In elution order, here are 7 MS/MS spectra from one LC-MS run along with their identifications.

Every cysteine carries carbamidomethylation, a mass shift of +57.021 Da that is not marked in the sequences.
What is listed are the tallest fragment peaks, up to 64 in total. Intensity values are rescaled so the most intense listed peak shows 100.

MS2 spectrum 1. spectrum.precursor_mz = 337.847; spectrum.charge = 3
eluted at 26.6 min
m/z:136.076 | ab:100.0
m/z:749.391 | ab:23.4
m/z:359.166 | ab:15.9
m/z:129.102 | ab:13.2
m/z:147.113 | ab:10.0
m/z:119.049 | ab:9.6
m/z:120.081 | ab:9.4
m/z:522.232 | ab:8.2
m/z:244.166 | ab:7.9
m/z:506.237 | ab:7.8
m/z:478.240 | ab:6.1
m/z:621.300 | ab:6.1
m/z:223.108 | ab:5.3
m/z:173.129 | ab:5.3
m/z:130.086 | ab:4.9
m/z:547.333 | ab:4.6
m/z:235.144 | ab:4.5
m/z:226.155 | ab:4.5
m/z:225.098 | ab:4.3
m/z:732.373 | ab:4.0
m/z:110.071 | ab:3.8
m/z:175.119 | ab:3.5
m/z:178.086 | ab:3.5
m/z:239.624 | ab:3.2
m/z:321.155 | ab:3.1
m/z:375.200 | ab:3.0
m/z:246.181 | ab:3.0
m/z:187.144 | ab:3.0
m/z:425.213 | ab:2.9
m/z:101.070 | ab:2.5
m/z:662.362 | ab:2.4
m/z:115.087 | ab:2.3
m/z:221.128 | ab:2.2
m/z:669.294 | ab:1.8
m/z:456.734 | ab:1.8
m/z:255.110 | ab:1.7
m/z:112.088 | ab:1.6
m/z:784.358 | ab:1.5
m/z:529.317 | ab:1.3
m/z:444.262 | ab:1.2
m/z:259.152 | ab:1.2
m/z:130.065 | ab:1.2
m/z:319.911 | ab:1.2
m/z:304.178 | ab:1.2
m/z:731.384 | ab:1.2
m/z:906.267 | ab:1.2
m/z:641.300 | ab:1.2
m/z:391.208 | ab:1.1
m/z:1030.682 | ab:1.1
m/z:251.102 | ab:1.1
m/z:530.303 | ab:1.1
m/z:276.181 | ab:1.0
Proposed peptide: VYSDRFPK
How sure: 99%
Theoretical neutral mass: 1010.5185 Da
Cleavages seen: 7 of 7
Fragment annotation:
m/z:136.076 | ab:100.0 | assignment:imm. Y
m/z:749.391 | ab:23.4 | assignment:y6
m/z:359.166 | ab:15.9 | assignment:int SDR
m/z:129.102 | ab:13.2 | assignment:y1-H2O
m/z:147.113 | ab:10.0 | assignment:y1
m/z:119.049 | ab:9.6 | assignment:?
m/z:120.081 | ab:9.4 | assignment:imm. F
m/z:522.232 | ab:8.2 | assignment:int YSDR
m/z:244.166 | ab:7.9 | assignment:y2
m/z:506.237 | ab:7.8 | assignment:int SDRF
m/z:478.240 | ab:6.1 | assignment:?
m/z:621.300 | ab:6.1 | assignment:b5
m/z:223.108 | ab:5.3 | assignment:int YS-CO
m/z:173.129 | ab:5.3 | assignment:?
m/z:130.086 | ab:4.9 | assignment:y1-NH3
m/z:547.333 | ab:4.6 | assignment:y4
m/z:235.144 | ab:4.5 | assignment:a2
m/z:226.155 | ab:4.5 | assignment:y2-H2O
m/z:225.098 | ab:4.3 | assignment:?
m/z:732.373 | ab:4.0 | assignment:y6-NH3
m/z:110.071 | ab:3.8 | assignment:?
m/z:175.119 | ab:3.5 | assignment:?
m/z:178.086 | ab:3.5 | assignment:?
m/z:239.624 | ab:3.2 | assignment:?
m/z:321.155 | ab:3.1 | assignment:?
m/z:375.200 | ab:3.0 | assignment:y6(2+)
m/z:246.181 | ab:3.0 | assignment:?
m/z:187.144 | ab:3.0 | assignment:?
m/z:425.213 | ab:2.9 | assignment:?
m/z:101.070 | ab:2.5 | assignment:?
m/z:662.362 | ab:2.4 | assignment:y5
m/z:115.087 | ab:2.3 | assignment:?
m/z:221.128 | ab:2.2 | assignment:?
m/z:669.294 | ab:1.8 | assignment:?
m/z:456.734 | ab:1.8 | assignment:y7(2+)
m/z:255.110 | ab:1.7 | assignment:?
m/z:112.088 | ab:1.6 | assignment:imm. R-NH3
m/z:784.358 | ab:1.5 | assignment:?
m/z:529.317 | ab:1.3 | assignment:?
m/z:444.262 | ab:1.2 | assignment:?
m/z:259.152 | ab:1.2 | assignment:?
m/z:130.065 | ab:1.2 | assignment:?
m/z:319.911 | ab:1.2 | assignment:?
m/z:304.178 | ab:1.2 | assignment:int RF
m/z:731.384 | ab:1.2 | assignment:y6-H2O
m/z:906.267 | ab:1.2 | assignment:?
m/z:641.300 | ab:1.2 | assignment:?
m/z:391.208 | ab:1.1 | assignment:?
m/z:1030.682 | ab:1.1 | assignment:?
m/z:251.102 | ab:1.1 | assignment:int YS
m/z:530.303 | ab:1.1 | assignment:y4-NH3
m/z:276.181 | ab:1.0 | assignment:int RF-CO

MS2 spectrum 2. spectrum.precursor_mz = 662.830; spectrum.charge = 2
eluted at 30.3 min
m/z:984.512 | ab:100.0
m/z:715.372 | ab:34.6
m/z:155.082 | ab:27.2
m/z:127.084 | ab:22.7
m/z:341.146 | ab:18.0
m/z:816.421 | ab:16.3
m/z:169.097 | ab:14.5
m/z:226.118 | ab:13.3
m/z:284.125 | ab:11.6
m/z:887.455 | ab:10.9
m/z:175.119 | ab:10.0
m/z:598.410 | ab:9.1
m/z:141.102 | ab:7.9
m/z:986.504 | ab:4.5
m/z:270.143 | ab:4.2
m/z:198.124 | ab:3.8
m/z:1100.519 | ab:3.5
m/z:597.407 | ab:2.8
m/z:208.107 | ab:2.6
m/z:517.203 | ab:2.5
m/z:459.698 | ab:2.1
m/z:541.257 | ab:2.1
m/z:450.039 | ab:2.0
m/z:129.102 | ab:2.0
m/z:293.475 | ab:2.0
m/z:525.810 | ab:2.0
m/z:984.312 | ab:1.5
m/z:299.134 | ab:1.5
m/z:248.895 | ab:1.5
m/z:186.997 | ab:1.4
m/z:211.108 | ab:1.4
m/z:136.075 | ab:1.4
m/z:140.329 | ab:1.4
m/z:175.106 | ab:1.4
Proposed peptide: GPADPATPSNIER
How sure: 99%
Theoretical neutral mass: 1323.6419 Da
Cleavages seen: 7 of 12
Fragment annotation:
m/z:984.512 | ab:100.0 | assignment:y9
m/z:715.372 | ab:34.6 | assignment:y6
m/z:155.082 | ab:27.2 | assignment:b2
m/z:127.084 | ab:22.7 | assignment:?
m/z:341.146 | ab:18.0 | assignment:b4
m/z:816.421 | ab:16.3 | assignment:y7
m/z:169.097 | ab:14.5 | assignment:int PA
m/z:226.118 | ab:13.3 | assignment:b3
m/z:284.125 | ab:11.6 | assignment:int PAD
m/z:887.455 | ab:10.9 | assignment:y8
m/z:175.119 | ab:10.0 | assignment:y1
m/z:598.410 | ab:9.1 | assignment:?
m/z:141.102 | ab:7.9 | assignment:int PA-CO
m/z:986.504 | ab:4.5 | assignment:?
m/z:270.143 | ab:4.2 | assignment:int PAT
m/z:198.124 | ab:3.8 | assignment:a3
m/z:1100.519 | ab:3.5 | assignment:?
m/z:597.407 | ab:2.8 | assignment:?
m/z:208.107 | ab:2.6 | assignment:b3-H2O
m/z:517.203 | ab:2.5 | assignment:?
m/z:459.698 | ab:2.1 | assignment:?
m/z:541.257 | ab:2.1 | assignment:int PSNIE
m/z:450.039 | ab:2.0 | assignment:?
m/z:129.102 | ab:2.0 | assignment:?
m/z:293.475 | ab:2.0 | assignment:?
m/z:525.810 | ab:2.0 | assignment:?
m/z:984.312 | ab:1.5 | assignment:?
m/z:299.134 | ab:1.5 | assignment:int PSN
m/z:248.895 | ab:1.5 | assignment:?
m/z:186.997 | ab:1.4 | assignment:?
m/z:211.108 | ab:1.4 | assignment:?
m/z:136.075 | ab:1.4 | assignment:?
m/z:140.329 | ab:1.4 | assignment:?
m/z:175.106 | ab:1.4 | assignment:?

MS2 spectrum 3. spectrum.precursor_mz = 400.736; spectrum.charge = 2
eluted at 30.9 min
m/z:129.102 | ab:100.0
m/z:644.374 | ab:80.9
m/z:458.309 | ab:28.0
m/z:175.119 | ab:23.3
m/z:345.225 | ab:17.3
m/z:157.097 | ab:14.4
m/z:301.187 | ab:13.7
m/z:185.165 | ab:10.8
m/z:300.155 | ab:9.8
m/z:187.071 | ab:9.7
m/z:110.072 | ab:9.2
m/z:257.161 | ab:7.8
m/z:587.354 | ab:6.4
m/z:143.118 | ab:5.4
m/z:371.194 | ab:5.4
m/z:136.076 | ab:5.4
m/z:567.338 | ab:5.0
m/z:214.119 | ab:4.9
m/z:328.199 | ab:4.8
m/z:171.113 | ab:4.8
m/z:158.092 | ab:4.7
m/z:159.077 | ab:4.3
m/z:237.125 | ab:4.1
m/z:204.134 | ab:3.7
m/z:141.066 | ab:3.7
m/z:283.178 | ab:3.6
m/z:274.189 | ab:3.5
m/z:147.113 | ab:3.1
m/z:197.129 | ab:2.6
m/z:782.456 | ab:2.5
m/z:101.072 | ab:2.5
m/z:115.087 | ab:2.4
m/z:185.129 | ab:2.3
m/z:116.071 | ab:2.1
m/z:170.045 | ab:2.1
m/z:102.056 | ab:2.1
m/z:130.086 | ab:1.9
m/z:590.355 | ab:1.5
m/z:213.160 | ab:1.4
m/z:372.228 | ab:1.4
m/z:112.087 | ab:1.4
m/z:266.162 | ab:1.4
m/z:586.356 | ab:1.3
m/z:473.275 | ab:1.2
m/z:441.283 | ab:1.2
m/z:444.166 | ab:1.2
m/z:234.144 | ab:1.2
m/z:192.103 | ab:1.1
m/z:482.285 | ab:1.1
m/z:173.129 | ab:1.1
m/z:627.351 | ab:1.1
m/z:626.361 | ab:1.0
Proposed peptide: GVGEIAVR
How sure: 99%
Theoretical neutral mass: 799.4552 Da
Cleavages seen: 7 of 7
Fragment annotation:
m/z:129.102 | ab:100.0 | assignment:a2
m/z:644.374 | ab:80.9 | assignment:y6
m/z:458.309 | ab:28.0 | assignment:y4
m/z:175.119 | ab:23.3 | assignment:y1
m/z:345.225 | ab:17.3 | assignment:y3
m/z:157.097 | ab:14.4 | assignment:b2
m/z:301.187 | ab:13.7 | assignment:?
m/z:185.165 | ab:10.8 | assignment:?
m/z:300.155 | ab:9.8 | assignment:int GEI
m/z:187.071 | ab:9.7 | assignment:int GE
m/z:110.072 | ab:9.2 | assignment:?
m/z:257.161 | ab:7.8 | assignment:y2-NH3
m/z:587.354 | ab:6.4 | assignment:y5
m/z:143.118 | ab:5.4 | assignment:int AV-CO
m/z:371.194 | ab:5.4 | assignment:int GEIA
m/z:136.076 | ab:5.4 | assignment:?
m/z:567.338 | ab:5.0 | assignment:?
m/z:214.119 | ab:4.9 | assignment:b3
m/z:328.199 | ab:4.8 | assignment:y3-NH3
m/z:171.113 | ab:4.8 | assignment:int AV
m/z:158.092 | ab:4.7 | assignment:y1-NH3
m/z:159.077 | ab:4.3 | assignment:int GE-CO
m/z:237.125 | ab:4.1 | assignment:?
m/z:204.134 | ab:3.7 | assignment:?
m/z:141.066 | ab:3.7 | assignment:?
m/z:283.178 | ab:3.6 | assignment:?
m/z:274.189 | ab:3.5 | assignment:y2
m/z:147.113 | ab:3.1 | assignment:?
m/z:197.129 | ab:2.6 | assignment:?
m/z:782.456 | ab:2.5 | assignment:?
m/z:101.072 | ab:2.5 | assignment:?
m/z:115.087 | ab:2.4 | assignment:?
m/z:185.129 | ab:2.3 | assignment:int IA
m/z:116.071 | ab:2.1 | assignment:?
m/z:170.045 | ab:2.1 | assignment:?
m/z:102.056 | ab:2.1 | assignment:imm. E
m/z:130.086 | ab:1.9 | assignment:?
m/z:590.355 | ab:1.5 | assignment:?
m/z:213.160 | ab:1.4 | assignment:?
m/z:372.228 | ab:1.4 | assignment:y7(2+)
m/z:112.087 | ab:1.4 | assignment:imm. R-NH3
m/z:266.162 | ab:1.4 | assignment:?
m/z:586.356 | ab:1.3 | assignment:?
m/z:473.275 | ab:1.2 | assignment:?
m/z:441.283 | ab:1.2 | assignment:y4-NH3
m/z:444.166 | ab:1.2 | assignment:?
m/z:234.144 | ab:1.2 | assignment:?
m/z:192.103 | ab:1.1 | assignment:?
m/z:482.285 | ab:1.1 | assignment:?
m/z:173.129 | ab:1.1 | assignment:?
m/z:627.351 | ab:1.1 | assignment:y6-NH3
m/z:626.361 | ab:1.0 | assignment:?

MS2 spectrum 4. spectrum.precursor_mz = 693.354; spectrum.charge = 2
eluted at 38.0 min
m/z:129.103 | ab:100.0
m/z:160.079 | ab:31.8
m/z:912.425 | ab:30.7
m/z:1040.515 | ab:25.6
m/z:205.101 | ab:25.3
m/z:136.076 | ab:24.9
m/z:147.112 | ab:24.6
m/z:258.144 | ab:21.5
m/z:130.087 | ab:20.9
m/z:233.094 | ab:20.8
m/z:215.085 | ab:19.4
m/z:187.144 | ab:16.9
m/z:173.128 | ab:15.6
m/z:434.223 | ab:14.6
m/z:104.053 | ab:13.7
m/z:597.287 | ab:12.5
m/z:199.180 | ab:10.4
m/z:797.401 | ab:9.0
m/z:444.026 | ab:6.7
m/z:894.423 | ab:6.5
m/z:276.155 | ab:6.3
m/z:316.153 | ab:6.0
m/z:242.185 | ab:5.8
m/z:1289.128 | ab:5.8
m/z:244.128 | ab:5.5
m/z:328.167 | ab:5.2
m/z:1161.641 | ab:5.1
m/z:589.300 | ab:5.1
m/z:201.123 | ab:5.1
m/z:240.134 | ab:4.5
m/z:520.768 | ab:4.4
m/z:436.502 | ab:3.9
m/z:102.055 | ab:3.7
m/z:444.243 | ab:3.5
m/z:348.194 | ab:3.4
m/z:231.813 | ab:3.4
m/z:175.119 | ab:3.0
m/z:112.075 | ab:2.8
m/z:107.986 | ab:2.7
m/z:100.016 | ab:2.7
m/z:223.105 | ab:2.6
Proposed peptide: MTIKDSLYSAEK
How sure: 99%
Theoretical neutral mass: 1384.6908 Da
Cleavages seen: 8 of 11
Fragment annotation:
m/z:129.103 | ab:100.0 | assignment:y1-H2O
m/z:160.079 | ab:31.8 | assignment:?
m/z:912.425 | ab:30.7 | assignment:y8
m/z:1040.515 | ab:25.6 | assignment:y9
m/z:205.101 | ab:25.3 | assignment:a2
m/z:136.076 | ab:24.9 | assignment:imm. Y
m/z:147.112 | ab:24.6 | assignment:y1
m/z:258.144 | ab:21.5 | assignment:y2-H2O
m/z:130.087 | ab:20.9 | assignment:y1-NH3
m/z:233.094 | ab:20.8 | assignment:b2
m/z:215.085 | ab:19.4 | assignment:b2-H2O
m/z:187.144 | ab:16.9 | assignment:?
m/z:173.128 | ab:15.6 | assignment:int SL-CO
m/z:434.223 | ab:14.6 | assignment:y4
m/z:104.053 | ab:13.7 | assignment:imm. M
m/z:597.287 | ab:12.5 | assignment:y5
m/z:199.180 | ab:10.4 | assignment:?
m/z:797.401 | ab:9.0 | assignment:y7
m/z:444.026 | ab:6.7 | assignment:?
m/z:894.423 | ab:6.5 | assignment:y8-H2O
m/z:276.155 | ab:6.3 | assignment:y2
m/z:316.153 | ab:6.0 | assignment:?
m/z:242.185 | ab:5.8 | assignment:int IK
m/z:1289.128 | ab:5.8 | assignment:?
m/z:244.128 | ab:5.5 | assignment:int KD
m/z:328.167 | ab:5.2 | assignment:b3-H2O
m/z:1161.641 | ab:5.1 | assignment:?
m/z:589.300 | ab:5.1 | assignment:b5
m/z:201.123 | ab:5.1 | assignment:int SL
m/z:240.134 | ab:4.5 | assignment:?
m/z:520.768 | ab:4.4 | assignment:y9(2+)
m/z:436.502 | ab:3.9 | assignment:?
m/z:102.055 | ab:3.7 | assignment:imm. E
m/z:444.243 | ab:3.5 | assignment:int IKDS
m/z:348.194 | ab:3.4 | assignment:?
m/z:231.813 | ab:3.4 | assignment:?
m/z:175.119 | ab:3.0 | assignment:?
m/z:112.075 | ab:2.8 | assignment:?
m/z:107.986 | ab:2.7 | assignment:?
m/z:100.016 | ab:2.7 | assignment:?
m/z:223.105 | ab:2.6 | assignment:?

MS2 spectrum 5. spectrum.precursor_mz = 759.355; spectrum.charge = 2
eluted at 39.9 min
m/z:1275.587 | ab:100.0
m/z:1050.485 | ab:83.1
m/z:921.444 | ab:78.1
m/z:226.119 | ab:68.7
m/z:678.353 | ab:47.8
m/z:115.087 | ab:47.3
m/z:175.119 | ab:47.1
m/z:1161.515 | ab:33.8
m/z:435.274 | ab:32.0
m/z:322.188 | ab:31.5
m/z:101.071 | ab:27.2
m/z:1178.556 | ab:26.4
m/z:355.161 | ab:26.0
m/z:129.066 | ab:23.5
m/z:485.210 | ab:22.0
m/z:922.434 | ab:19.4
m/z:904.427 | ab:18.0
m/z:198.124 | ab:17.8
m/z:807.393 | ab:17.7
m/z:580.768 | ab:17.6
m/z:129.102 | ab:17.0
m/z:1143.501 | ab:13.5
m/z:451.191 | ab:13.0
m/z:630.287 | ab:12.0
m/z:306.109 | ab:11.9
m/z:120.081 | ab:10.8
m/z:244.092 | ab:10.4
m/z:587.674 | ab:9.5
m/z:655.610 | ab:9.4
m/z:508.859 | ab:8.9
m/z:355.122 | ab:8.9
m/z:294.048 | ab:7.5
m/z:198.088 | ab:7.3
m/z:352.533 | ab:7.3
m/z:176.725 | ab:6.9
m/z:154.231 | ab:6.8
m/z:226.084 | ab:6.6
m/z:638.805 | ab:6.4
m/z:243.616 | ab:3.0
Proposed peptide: GANPQENENELFR
How sure: 99%
Theoretical neutral mass: 1516.6906 Da
Cleavages seen: 10 of 12
Fragment annotation:
m/z:1275.587 | ab:100.0 | assignment:y10
m/z:1050.485 | ab:83.1 | assignment:y8
m/z:921.444 | ab:78.1 | assignment:y7
m/z:226.119 | ab:68.7 | assignment:int PQ
m/z:678.353 | ab:47.8 | assignment:y5
m/z:115.087 | ab:47.3 | assignment:?
m/z:175.119 | ab:47.1 | assignment:y1
m/z:1161.515 | ab:33.8 | assignment:y9-NH3
m/z:435.274 | ab:32.0 | assignment:y3
m/z:322.188 | ab:31.5 | assignment:y2
m/z:101.071 | ab:27.2 | assignment:a2
m/z:1178.556 | ab:26.4 | assignment:y9
m/z:355.161 | ab:26.0 | assignment:int PQE
m/z:129.066 | ab:23.5 | assignment:b2
m/z:485.210 | ab:22.0 | assignment:?
m/z:922.434 | ab:19.4 | assignment:?
m/z:904.427 | ab:18.0 | assignment:y7-NH3
m/z:198.124 | ab:17.8 | assignment:int PQ-CO
m/z:807.393 | ab:17.7 | assignment:y6
m/z:580.768 | ab:17.6 | assignment:y9-H2O(2+)
m/z:129.102 | ab:17.0 | assignment:?
m/z:1143.501 | ab:13.5 | assignment:?
m/z:451.191 | ab:13.0 | assignment:b5-NH3
m/z:630.287 | ab:12.0 | assignment:?
m/z:306.109 | ab:11.9 | assignment:?
m/z:120.081 | ab:10.8 | assignment:imm. F
m/z:244.092 | ab:10.4 | assignment:int EN
m/z:587.674 | ab:9.5 | assignment:?
m/z:655.610 | ab:9.4 | assignment:?
m/z:508.859 | ab:8.9 | assignment:?
m/z:355.122 | ab:8.9 | assignment:?
m/z:294.048 | ab:7.5 | assignment:?
m/z:198.088 | ab:7.3 | assignment:?
m/z:352.533 | ab:7.3 | assignment:?
m/z:176.725 | ab:6.9 | assignment:?
m/z:154.231 | ab:6.8 | assignment:?
m/z:226.084 | ab:6.6 | assignment:b3-NH3
m/z:638.805 | ab:6.4 | assignment:?
m/z:243.616 | ab:3.0 | assignment:?

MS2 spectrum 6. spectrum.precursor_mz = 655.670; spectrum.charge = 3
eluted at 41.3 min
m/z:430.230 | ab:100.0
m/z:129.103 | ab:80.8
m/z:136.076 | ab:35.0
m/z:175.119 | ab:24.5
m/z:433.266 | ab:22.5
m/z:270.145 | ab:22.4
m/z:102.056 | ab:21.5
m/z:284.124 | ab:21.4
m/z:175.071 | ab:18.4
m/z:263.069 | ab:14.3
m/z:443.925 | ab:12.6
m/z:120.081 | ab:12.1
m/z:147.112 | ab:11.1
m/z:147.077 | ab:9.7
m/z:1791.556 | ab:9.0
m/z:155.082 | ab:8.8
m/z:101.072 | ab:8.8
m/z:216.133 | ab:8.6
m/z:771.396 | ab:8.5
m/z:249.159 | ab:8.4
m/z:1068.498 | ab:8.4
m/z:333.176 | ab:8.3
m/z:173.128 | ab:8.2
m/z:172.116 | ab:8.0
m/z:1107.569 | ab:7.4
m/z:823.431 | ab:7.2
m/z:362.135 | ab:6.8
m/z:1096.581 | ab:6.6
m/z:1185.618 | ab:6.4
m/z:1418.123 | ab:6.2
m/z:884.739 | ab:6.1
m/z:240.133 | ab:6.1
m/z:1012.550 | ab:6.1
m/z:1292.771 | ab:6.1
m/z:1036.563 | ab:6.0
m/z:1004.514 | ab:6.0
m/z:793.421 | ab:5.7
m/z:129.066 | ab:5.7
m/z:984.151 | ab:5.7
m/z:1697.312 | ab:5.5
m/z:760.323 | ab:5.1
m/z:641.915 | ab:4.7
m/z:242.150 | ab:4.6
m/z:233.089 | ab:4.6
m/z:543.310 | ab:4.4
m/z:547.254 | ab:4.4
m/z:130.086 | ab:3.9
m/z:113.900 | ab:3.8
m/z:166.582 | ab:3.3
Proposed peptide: SSIYDSKATLQNNLPGEK
How sure: 90%
Theoretical neutral mass: 1963.9851 Da
Cleavages seen: 7 of 17
Fragment annotation:
m/z:430.230 | ab:100.0 | assignment:y4
m/z:129.103 | ab:80.8 | assignment:y1-H2O
m/z:136.076 | ab:35.0 | assignment:imm. Y
m/z:175.119 | ab:24.5 | assignment:?
m/z:433.266 | ab:22.5 | assignment:?
m/z:270.145 | ab:22.4 | assignment:b3-H2O
m/z:102.056 | ab:21.5 | assignment:imm. E
m/z:284.124 | ab:21.4 | assignment:int PGE
m/z:175.071 | ab:18.4 | assignment:b2
m/z:263.069 | ab:14.3 | assignment:?
m/z:443.925 | ab:12.6 | assignment:?
m/z:120.081 | ab:12.1 | assignment:?
m/z:147.112 | ab:11.1 | assignment:y1
m/z:147.077 | ab:9.7 | assignment:a2
m/z:1791.556 | ab:9.0 | assignment:?
m/z:155.082 | ab:8.8 | assignment:?
m/z:101.072 | ab:8.8 | assignment:imm. Q
m/z:216.133 | ab:8.6 | assignment:?
m/z:771.396 | ab:8.5 | assignment:y7
m/z:249.159 | ab:8.4 | assignment:?
m/z:1068.498 | ab:8.4 | assignment:?
m/z:333.176 | ab:8.3 | assignment:y3
m/z:173.128 | ab:8.2 | assignment:?
m/z:172.116 | ab:8.0 | assignment:?
m/z:1107.569 | ab:7.4 | assignment:?
m/z:823.431 | ab:7.2 | assignment:?
m/z:362.135 | ab:6.8 | assignment:?
m/z:1096.581 | ab:6.6 | assignment:y10-NH3
m/z:1185.618 | ab:6.4 | assignment:?
m/z:1418.123 | ab:6.2 | assignment:?
m/z:884.739 | ab:6.1 | assignment:?
m/z:240.133 | ab:6.1 | assignment:?
m/z:1012.550 | ab:6.1 | assignment:y9
m/z:1292.771 | ab:6.1 | assignment:?
m/z:1036.563 | ab:6.0 | assignment:?
m/z:1004.514 | ab:6.0 | assignment:?
m/z:793.421 | ab:5.7 | assignment:?
m/z:129.066 | ab:5.7 | assignment:?
m/z:984.151 | ab:5.7 | assignment:?
m/z:1697.312 | ab:5.5 | assignment:?
m/z:760.323 | ab:5.1 | assignment:?
m/z:641.915 | ab:4.7 | assignment:?
m/z:242.150 | ab:4.6 | assignment:?
m/z:233.089 | ab:4.6 | assignment:?
m/z:543.310 | ab:4.4 | assignment:y5
m/z:547.254 | ab:4.4 | assignment:?
m/z:130.086 | ab:3.9 | assignment:y1-NH3
m/z:113.900 | ab:3.8 | assignment:?
m/z:166.582 | ab:3.3 | assignment:?

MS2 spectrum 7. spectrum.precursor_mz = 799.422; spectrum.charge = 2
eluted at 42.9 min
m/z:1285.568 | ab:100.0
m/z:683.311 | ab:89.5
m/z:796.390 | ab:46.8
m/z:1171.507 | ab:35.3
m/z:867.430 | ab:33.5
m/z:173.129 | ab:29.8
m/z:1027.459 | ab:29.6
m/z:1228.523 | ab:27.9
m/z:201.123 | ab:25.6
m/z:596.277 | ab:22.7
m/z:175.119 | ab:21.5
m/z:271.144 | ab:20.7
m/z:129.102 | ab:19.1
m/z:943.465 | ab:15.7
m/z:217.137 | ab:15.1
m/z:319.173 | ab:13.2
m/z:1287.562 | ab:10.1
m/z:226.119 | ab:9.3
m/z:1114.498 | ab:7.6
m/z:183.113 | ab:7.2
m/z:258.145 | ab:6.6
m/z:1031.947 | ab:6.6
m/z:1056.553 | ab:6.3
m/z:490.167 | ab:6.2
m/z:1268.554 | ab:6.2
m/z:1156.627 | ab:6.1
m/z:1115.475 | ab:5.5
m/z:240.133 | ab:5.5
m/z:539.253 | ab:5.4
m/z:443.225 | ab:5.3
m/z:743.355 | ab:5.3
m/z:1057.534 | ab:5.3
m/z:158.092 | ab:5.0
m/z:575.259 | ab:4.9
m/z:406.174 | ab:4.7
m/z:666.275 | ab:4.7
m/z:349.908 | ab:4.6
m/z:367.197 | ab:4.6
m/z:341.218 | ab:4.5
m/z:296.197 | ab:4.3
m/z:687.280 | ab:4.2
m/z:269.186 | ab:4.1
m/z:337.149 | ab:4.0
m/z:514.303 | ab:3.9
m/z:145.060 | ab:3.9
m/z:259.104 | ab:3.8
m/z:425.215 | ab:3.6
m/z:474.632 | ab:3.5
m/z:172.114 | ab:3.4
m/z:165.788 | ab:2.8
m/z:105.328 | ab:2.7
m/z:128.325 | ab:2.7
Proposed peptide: ANKEVLSIYNQYR
How sure: 90%
Theoretical neutral mass: 1596.8260 Da
Cleavages seen: 5 of 12
Fragment annotation:
m/z:1285.568 | ab:100.0 | assignment:?
m/z:683.311 | ab:89.5 | assignment:?
m/z:796.390 | ab:46.8 | assignment:?
m/z:1171.507 | ab:35.3 | assignment:?
m/z:867.430 | ab:33.5 | assignment:?
m/z:173.129 | ab:29.8 | assignment:?
m/z:1027.459 | ab:29.6 | assignment:?
m/z:1228.523 | ab:27.9 | assignment:?
m/z:201.123 | ab:25.6 | assignment:?
m/z:596.277 | ab:22.7 | assignment:?
m/z:175.119 | ab:21.5 | assignment:y1
m/z:271.144 | ab:20.7 | assignment:?
m/z:129.102 | ab:19.1 | assignment:?
m/z:943.465 | ab:15.7 | assignment:y7
m/z:217.137 | ab:15.1 | assignment:?
m/z:319.173 | ab:13.2 | assignment:?
m/z:1287.562 | ab:10.1 | assignment:?
m/z:226.119 | ab:9.3 | assignment:?
m/z:1114.498 | ab:7.6 | assignment:?
m/z:183.113 | ab:7.2 | assignment:?
m/z:258.145 | ab:6.6 | assignment:?
m/z:1031.947 | ab:6.6 | assignment:?
m/z:1056.553 | ab:6.3 | assignment:y8
m/z:490.167 | ab:6.2 | assignment:?
m/z:1268.554 | ab:6.2 | assignment:?
m/z:1156.627 | ab:6.1 | assignment:?
m/z:1115.475 | ab:5.5 | assignment:?
m/z:240.133 | ab:5.5 | assignment:?
m/z:539.253 | ab:5.4 | assignment:?
m/z:443.225 | ab:5.3 | assignment:b4
m/z:743.355 | ab:5.3 | assignment:y5
m/z:1057.534 | ab:5.3 | assignment:?
m/z:158.092 | ab:5.0 | assignment:a2
m/z:575.259 | ab:4.9 | assignment:?
m/z:406.174 | ab:4.7 | assignment:?
m/z:666.275 | ab:4.7 | assignment:?
m/z:349.908 | ab:4.6 | assignment:?
m/z:367.197 | ab:4.6 | assignment:?
m/z:341.218 | ab:4.5 | assignment:?
m/z:296.197 | ab:4.3 | assignment:?
m/z:687.280 | ab:4.2 | assignment:?
m/z:269.186 | ab:4.1 | assignment:?
m/z:337.149 | ab:4.0 | assignment:?
m/z:514.303 | ab:3.9 | assignment:?
m/z:145.060 | ab:3.9 | assignment:?
m/z:259.104 | ab:3.8 | assignment:?
m/z:425.215 | ab:3.6 | assignment:b4-H2O
m/z:474.632 | ab:3.5 | assignment:?
m/z:172.114 | ab:3.4 | assignment:?
m/z:165.788 | ab:2.8 | assignment:?
m/z:105.328 | ab:2.7 | assignment:?
m/z:128.325 | ab:2.7 | assignment:?
Further peaks fit a co-eluting peptide: ISIGGGSCAISGGYGSR, 2+, precursor 799.89. Ions: 201.12 is b2; 319.17 is y3; 596.28 is y6; 683.31 is y7; 867.43 is y9; 1027.46 is y10; 1114.50 is y11; 1285.57 is y14

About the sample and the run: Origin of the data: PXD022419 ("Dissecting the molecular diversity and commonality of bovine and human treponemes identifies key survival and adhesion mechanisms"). Sample conditions: material: cell pellet. Cleaved with trypsin. Spectra from Q Exactive.